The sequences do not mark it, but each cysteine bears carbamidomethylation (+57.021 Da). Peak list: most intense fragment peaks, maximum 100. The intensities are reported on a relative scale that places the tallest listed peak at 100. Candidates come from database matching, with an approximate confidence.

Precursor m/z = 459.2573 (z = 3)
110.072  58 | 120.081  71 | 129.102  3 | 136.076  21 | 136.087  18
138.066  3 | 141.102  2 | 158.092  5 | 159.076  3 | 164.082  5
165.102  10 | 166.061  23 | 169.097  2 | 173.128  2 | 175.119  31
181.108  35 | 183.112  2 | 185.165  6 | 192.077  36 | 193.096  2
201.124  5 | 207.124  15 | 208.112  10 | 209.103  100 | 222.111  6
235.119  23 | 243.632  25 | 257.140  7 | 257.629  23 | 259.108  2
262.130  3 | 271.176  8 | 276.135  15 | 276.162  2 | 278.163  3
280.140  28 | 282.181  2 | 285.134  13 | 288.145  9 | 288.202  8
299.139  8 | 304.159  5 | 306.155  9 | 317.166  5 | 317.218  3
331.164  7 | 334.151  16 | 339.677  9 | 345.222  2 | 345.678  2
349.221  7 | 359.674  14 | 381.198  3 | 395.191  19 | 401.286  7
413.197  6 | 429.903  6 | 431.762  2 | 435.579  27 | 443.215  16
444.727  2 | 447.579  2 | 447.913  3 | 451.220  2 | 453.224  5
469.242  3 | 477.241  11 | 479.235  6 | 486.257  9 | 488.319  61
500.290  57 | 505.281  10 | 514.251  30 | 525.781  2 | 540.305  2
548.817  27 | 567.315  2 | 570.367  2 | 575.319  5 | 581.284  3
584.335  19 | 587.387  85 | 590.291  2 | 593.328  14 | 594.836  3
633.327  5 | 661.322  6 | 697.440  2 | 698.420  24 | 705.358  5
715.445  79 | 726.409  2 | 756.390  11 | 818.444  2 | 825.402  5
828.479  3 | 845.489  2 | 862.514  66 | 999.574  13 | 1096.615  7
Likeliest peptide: AHAPHFQVSLLR
Assignment confidence: 99%
PTMs: none | Molecular formula: C63H98N20O15 | Theoretical neutral mass: 1374.7521 Da | Error: -1.4 ppm | Bond coverage: 11 of 11 | Taxon: Homo sapiens | Neutral mass: 1374.750 Da
Fragment ions:
110.072	imm(H)
120.081	imm(F)
141.102	int(AP-CO)
158.092	y1-NH3
169.097	int(AP)
173.128	int(SL-CO)
175.119	y1
181.108	a2
183.112	int(SL-H2O)
201.124	int(SL)
207.124	int(PH-CO)
209.103	b2
235.119	int(PH)
257.140	int(HF-CO)
257.629	b5++
262.130	b3-H2O
271.176	y2-NH3
276.135	int(FQ)
280.140	b3
285.134	int(HF)
288.202	y2
306.155	int(HAP)
331.164	b6++
349.221	y6-H2O++
395.191	b7++
401.286	y3
431.762	y7++
435.579	y11+++
443.215	int(HAPH)
444.727	b8++
453.224	int(APHF)
479.235	b9-H2O++
486.257	a5
488.319	y4
500.290	y8++
514.251	b5
540.305	y9-NH3++
548.817	y9++
584.335	y10++
587.387	y5
633.327	a6
661.322	b6
697.440	y6-H2O
698.420	y6-NH3
715.445	y6
845.489	y7-NH3
862.514	y7
999.574	y8

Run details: Species of origin: Homo sapiens. The spectra were recorded with HCD fragmentation.